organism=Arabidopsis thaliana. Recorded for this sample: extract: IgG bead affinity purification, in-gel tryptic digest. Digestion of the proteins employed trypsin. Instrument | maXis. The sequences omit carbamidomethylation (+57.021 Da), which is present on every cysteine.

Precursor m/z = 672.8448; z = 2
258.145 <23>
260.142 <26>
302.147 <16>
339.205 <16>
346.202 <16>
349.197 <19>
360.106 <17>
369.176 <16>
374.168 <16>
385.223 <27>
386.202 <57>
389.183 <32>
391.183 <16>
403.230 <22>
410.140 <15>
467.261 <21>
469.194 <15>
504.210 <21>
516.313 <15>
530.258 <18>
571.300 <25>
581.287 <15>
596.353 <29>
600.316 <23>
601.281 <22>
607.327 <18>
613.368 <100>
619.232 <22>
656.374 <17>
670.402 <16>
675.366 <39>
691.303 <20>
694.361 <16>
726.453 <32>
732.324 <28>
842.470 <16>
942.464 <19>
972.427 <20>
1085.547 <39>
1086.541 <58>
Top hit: MKEDDLPLQQK
Conf.: very strong, 99%
Modifications: none; Molecular formula: C57H97N15O20S; Monoisotopic mass: 1343.6755 Da; Mass error: -0.3 ppm; Intensity explained: 54%; Cleavages seen: 8 of 10; Residues the ladder does not order: Q9-K11
Ion assignments: y3 403.230, y4 516.313, y5 613.368, y6 726.453, y9 1085.547, y10++ 607.327, b2 260.142, b3 389.183, b4 504.210, b5 619.232, b6 732.324, b8 942.464, y2-NH3 258.145, y3-H2O 385.223, y3-NH3 386.202, internal-PLQ 339.205, internal-EDD 360.106, internal-PLQQ 467.261